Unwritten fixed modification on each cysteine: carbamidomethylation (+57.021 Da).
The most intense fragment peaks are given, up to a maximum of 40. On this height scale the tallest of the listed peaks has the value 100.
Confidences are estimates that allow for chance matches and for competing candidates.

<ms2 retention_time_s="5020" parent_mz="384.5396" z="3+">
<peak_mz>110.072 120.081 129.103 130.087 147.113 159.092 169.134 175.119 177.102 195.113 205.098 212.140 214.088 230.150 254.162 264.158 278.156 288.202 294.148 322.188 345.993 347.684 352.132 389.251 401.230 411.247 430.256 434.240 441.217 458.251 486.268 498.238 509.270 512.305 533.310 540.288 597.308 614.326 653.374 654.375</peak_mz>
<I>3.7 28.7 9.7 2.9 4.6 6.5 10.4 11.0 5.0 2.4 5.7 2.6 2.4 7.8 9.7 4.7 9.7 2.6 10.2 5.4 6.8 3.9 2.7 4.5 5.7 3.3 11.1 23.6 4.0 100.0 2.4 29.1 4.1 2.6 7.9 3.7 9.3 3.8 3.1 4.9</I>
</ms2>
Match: RPFGPVGFM[+15.9949]K
Reliability: 0.99
PTMs: oxidation on M9; Explained intensity: 77%; Bond coverage: 8 of 9; Residues whose order the peaks leave open: R1-P2
What each peak is: [(120.081, "immonium F"), (129.103, "y1-H2O"), (130.087, "y1-NH3"), (147.113, "y1"), (177.102, "internal-FG-CO"), (205.098, "internal-FG"), (230.150, "y2-CH4SO"), (254.162, "b2"), (278.156, "b5++"), (294.148, "y2"), (347.684, "y6++"), (352.132, "internal-GFM[+15.9949]"), (401.230, "b3"), (430.256, "a4"), (434.240, "y4-CH4SO"), (441.217, "y3"), (458.251, "b4"), (498.238, "y4"), (533.310, "y5-CH4SO"), (597.308, "y5"), (654.375, "b6")]

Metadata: The sample derives from Homo sapiens. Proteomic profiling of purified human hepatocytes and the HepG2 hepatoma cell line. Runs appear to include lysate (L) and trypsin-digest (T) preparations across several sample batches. Conditions of this sample: method: Q Exactive, LC-MS/MS. Proteins were digested with trypsin. Fragmentation used: HCD.